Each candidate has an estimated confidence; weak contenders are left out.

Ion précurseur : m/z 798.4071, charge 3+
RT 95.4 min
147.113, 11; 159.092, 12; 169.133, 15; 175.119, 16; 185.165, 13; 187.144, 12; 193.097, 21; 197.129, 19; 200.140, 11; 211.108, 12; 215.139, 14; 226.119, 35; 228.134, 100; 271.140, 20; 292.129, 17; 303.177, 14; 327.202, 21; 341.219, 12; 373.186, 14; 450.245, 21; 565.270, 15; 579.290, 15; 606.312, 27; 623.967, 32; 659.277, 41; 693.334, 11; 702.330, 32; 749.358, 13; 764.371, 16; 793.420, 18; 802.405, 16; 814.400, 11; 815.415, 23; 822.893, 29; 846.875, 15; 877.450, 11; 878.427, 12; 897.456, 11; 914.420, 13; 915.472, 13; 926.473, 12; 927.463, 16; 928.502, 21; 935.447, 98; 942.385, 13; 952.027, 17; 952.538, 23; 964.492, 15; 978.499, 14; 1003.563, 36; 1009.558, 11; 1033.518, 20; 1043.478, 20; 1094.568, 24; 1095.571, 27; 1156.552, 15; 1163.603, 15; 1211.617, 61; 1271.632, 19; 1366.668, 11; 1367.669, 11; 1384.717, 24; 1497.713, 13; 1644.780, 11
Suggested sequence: INVPVPQFGGGDPADIIHDFQR as its M+1 isotope
ID confidence: 90%
Share of listed intensity explained: 48%; Backbone bonds with an ion: 13 of 21; From protein: Integral membrane protein 2C (ITM2C, Q9NQX7); Position in protein: 129-150; Organism: Homo sapiens; Measured neutral mass: 2392.199 Da (M+1 peak)
Assignments: internal VP-CO = 169.133, y1 = 175.119, internal VP = 197.129, a2 = 200.140, b2-NH3 = 211.108, internal PQ = 226.119, b2 = 228.134, y2 = 303.177, b3 = 327.202, internal PQF = 373.186, y3 = 450.245, y4 = 565.270, y10^2 = 606.312, y5 = 702.330, y14^2 = 749.358, y6 = 815.415, y15^2 = 822.893, y7 = 928.502, y17^2 = 935.447, y19^2 = 1033.518, y10 = 1211.617, y14 = 1497.713, y15 = 1644.780

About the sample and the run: Organism(s): Homo sapiens. Recorded for this sample: strain: NB4; material: cells; medium: RPMI-1640; method: label-free nanoLC-MS/MS, Q Exactive, Top10 HCD. Digest: trypsin. Method used for fragmentation: HCD.